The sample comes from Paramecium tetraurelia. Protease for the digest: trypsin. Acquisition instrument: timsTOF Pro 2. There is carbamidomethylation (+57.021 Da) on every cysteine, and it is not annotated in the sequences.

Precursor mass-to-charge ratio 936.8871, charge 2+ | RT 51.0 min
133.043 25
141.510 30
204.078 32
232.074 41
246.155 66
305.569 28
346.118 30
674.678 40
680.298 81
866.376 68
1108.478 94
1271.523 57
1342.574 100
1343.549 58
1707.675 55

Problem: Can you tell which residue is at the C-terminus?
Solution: R, arginine.

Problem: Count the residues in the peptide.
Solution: 16 residues long.

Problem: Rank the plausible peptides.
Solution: CANGQAYNQWGDFDAR - 0.99

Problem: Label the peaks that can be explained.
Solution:
a_1: 133.043
a_2: 204.078
b_2: 232.074
y_2: 246.155
b_3: 346.118
y_6: 680.298
y_7: 866.376
y_9: 1108.478
y_11: 1342.574

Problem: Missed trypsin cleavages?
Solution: No missed cleavages.

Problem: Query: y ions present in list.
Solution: y2, y6, y7, y9 and y11.

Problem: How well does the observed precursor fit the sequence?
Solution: With a calculated m/z of 936.8895, the error comes to -2.6 ppm.